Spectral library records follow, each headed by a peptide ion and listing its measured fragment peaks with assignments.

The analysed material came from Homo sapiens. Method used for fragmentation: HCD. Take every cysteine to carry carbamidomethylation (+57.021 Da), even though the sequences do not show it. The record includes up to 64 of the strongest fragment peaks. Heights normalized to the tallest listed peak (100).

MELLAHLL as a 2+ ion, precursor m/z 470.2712
233.095,100 = a2 | 261.090,99 = b2 | 679.447,64 = y6 | 322.187,48 = internal LAH | 548.353,45 |
435.271,45 = y4-H2O | 188.074,39 | 382.245,38 = y3 | 110.071,32 = H immonium | 453.279,26 = y4 |
209.103,24 = internal AH | 808.488,24 = y7 | 136.075,22 | 662.316,22 | 566.363,22 = y5 |
251.149,21 = internal HL | 407.275,21 | 564.314,20 | 374.172,20 = b3 | 677.395,17 |
520.357,8 | 170.063,7 | 249.160,6 | 790.491,6 = y7-H2O | 975.878,5 |
245.186,5 = y2 | 536.316,5 | 649.401,5 | 952.355,5 | 548.185,5 |
129.102,4 | 480.965,4 | 206.128,4 | 181.108,4 = internal AH-CO | 447.718,4 |
261.065,4 | 129.054,4 | 263.084,3 | 252.092,3 | 296.619,3 |
120.080,3 | 154.074,2 | 111.044,2 | 115.358,2
Estimated confidence: very strong

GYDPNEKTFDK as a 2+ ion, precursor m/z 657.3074
432.247,100 | 193.098,83 = a2 | 489.751,60 = y8(2+) | 136.077,56 = Y immonium | 510.267,47 = y4 |
978.501,47 = y8 | 129.103,45 = y1-H2O | 221.094,40 = b2 | 414.237,35 | 832.390,32 |
110.072,30 | 943.506,29 | 345.174,27 | 586.352,26 | 175.120,25 |
411.200,23 | 130.087,21 = y1-NH3 | 283.141,21 | 493.245,20 | 147.113,13 = y1 |
639.352,12 | 547.269,11 = y9(2+) | 638.344,11 = y5 | 322.189,11 | 212.104,10 |
328.146,10 | 386.216,10 | 481.238,10 = y8-NH3(2+) | 226.118,9 | 881.450,9 = y7 |
560.341,9 | 231.125,9 | 279.100,9 | 1119.577,9 | 511.261,9 |
258.145,8 | 262.142,8 = y2 | 185.165,8 | 534.283,8 | 396.229,8 |
120.081,8 = F immonium | 291.122,8 | 341.146,8 = internal PNE | 409.205,8 = y3 | 1113.860,8 |
480.741,7 = y8-H2O(2+) | 503.287,7 | 806.452,7 | 234.146,7 | 456.174,7 = internal DPNE |
304.153,7 | 195.089,6 | 336.121,6 = b3 | 155.082,6 | 677.401,6 |
640.342,6 | 158.093,6 | 136.085,6 | 237.136,6 | 321.660,6 |
171.113,5 | 199.110,5 | 237.295,5 | 216.137,5
Estimated confidence: very strong

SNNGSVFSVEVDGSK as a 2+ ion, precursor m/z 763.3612
534.309,100 | 967.472,91 = y9 | 820.403,68 = y8 | 403.212,67 | 208.146,66 |
307.180,58 | 421.221,44 | 1066.550,42 = y10 | 291.169,42 = y3 | 657.362,41 |
506.315,40 | 634.313,39 = y6 | 406.194,39 = y4 | 432.248,39 | 1012.535,35 |
733.367,21 = y7 | 129.103,20 = y1-H2O | 505.263,20 = y5 | 202.084,19 = b2 | 110.072,19 |
426.129,17 | 408.117,15 | 1548.215,15 | 646.322,15 | 120.082,15 = F immonium |
630.293,15 | 414.236,14 | 1210.609,14 = y12 | 1308.656,13 | 306.195,13 |
968.502,13 | 693.470,12 | 425.148,12 | 692.694,11 | 735.050,11 |
187.110,11 | 130.087,11 = y1-NH3 | 241.094,11 | 412.262,11 | 394.129,11 |
389.021,10 | 147.114,10 = y1 | 281.157,9 | 242.079,9 | 234.146,9 = y2 |
201.124,9 | 284.672,9 | 198.086,9 | 212.067,7 | 125.378,7 |
115.051,7 | 128.890,7 | 191.086,7 | 134.165,6 | 145.423,6
Estimated confidence: very strong

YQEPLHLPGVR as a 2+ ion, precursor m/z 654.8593
889.548,100 | 428.264,76 = y4 | 136.077,71 = Y immonium | 292.131,39 = b2 | 888.546,38 = y8 |
181.098,33 | 1018.592,32 | 541.349,30 = y5 | 679.411,26 | 678.409,23 = y6 |
275.104,20 = b2-NH3 | 175.120,14 = y1 | 110.072,13 = H immonium | 251.152,13 = internal LH | 411.237,12 = y4-NH3 |
500.794,12 | 445.278,11 | 340.209,10 | 348.205,10 = internal PLH | 339.707,10 = y6(2+) |
1000.581,9 | 1017.590,9 = y9 | 792.494,8 | 421.174,8 = b3 | 459.238,8 |
223.157,7 = internal LH-CO | 461.292,7 = internal PLHL | 392.231,7 | 258.110,6 = internal QE | 258.078,5 |
791.493,5 = y7 | 183.150,5 | 181.063,5 | 119.050,4 | 444.775,4 = y8(2+) |
882.457,4 | 762.405,4 | 565.320,4 | 147.045,4 | 432.246,4 |
155.082,4 = internal PG | 240.099,4 = internal QE-H2O | 254.151,4 = internal PGV | 637.846,4 | 573.325,4 = y10(2+) |
647.374,4 | 769.376,4 | 500.292,4 = y9-H2O(2+) | 534.289,3 | 572.326,3 |
331.210,3 = y3 | 524.327,3 = y5-NH3 | 358.141,3 | 431.239,3 | 872.512,3 |
241.082,3 | 368.233,3 | 871.537,3 | 564.825,3 | 404.148,3 = b3-NH3 |
854.472,3 | 271.178,3 = y5(2+) | 401.742,3 | 143.118,3
Estimated confidence: very strong